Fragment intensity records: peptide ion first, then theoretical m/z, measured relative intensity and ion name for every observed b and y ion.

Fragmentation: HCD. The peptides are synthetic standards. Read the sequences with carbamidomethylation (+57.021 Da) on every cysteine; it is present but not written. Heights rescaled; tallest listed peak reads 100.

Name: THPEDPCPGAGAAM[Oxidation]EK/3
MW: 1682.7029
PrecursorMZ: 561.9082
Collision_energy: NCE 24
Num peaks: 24
239.114 4 b2+
311.647 1 y6++
339.148 8 b6++
347.165 3 y7++
419.163 13 b7++
424.203 100 y9++
465.209 1 b4+
467.690 4 b8++
494.228 5 y4+
496.201 21 b9++
531.719 11 b10++
552.744 7 y11++
560.230 4 b11++
565.265 6 y5+
580.236 20 b5+
595.748 3 b12++
622.286 37 y6+
677.289 9 b6+
693.324 10 y7+
723.305 6 y14++
750.345 14 y8+
837.320 49 b7+
847.398 56 y9+
991.394 4 b9+

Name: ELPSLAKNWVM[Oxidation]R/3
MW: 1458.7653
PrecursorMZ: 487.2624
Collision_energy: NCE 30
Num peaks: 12
175.119 48 y1+
243.134 20 b2+
322.154 9 y2+
421.223 26 y3+
425.224 10 y6++
460.742 12 y7++
517.284 43 y8++
560.800 77 y9++
607.302 12 y4+
609.327 100 y10++
721.345 39 y5+
920.477 10 y7+

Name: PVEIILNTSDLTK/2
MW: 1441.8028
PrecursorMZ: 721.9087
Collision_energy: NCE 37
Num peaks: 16
147.113 8 y1+
197.128 62 b2+
248.160 13 y2+
326.171 100 b3+
361.245 13 y3+
439.255 33 b4+
476.271 11 y4+
552.339 7 b5+
563.304 12 y5+
664.351 12 y6+
778.394 19 y7+
891.478 24 y8+
1004.562 17 y9+
1117.646 7 y10+
1246.689 10 y11+
1345.757 2 y12+

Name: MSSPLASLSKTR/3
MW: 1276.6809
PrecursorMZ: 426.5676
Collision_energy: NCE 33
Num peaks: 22
175.119 11 y1+
202.634 1 y3++
219.080 13 b2+
246.150 3 y4++
276.167 9 y2+
302.692 4 y5++
306.112 2 b3+
346.208 10 y6++
381.727 21 y7++
403.165 1 b4+
404.262 9 y3+
438.269 19 y8++
486.795 88 y9++
491.294 43 y4+
516.249 1 b5+
530.311 16 y10++
573.828 8 y11++
604.378 22 y5+
691.410 68 y6+
762.447 100 y7+
875.531 34 y8+
972.584 11 y9+

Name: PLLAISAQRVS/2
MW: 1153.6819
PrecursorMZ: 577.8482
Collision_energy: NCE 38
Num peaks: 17
106.050 1 y1+
205.118 1 y2+
211.144 100 b2+
324.228 38 b3+
361.219 4 y3+
380.719 1 y7++
395.265 23 b4+
475.793 1 b9++
489.278 5 y4+
508.349 1 b5+
560.315 14 y5+
647.347 56 y6+
760.431 40 y7+
794.477 1 b8+
831.468 60 y8+
944.552 59 y9+
1057.636 15 y10+

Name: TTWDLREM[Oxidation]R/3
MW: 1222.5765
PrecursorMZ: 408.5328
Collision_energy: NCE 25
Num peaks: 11
175.119 2 y1+
203.103 16 b2+
304.153 1 y4++
322.154 5 y2+
360.695 47 y5++
387.201 1 b6++
418.208 18 y6++
451.197 1 y3+
504.209 1 b4+
511.248 100 y7++
561.772 33 y8++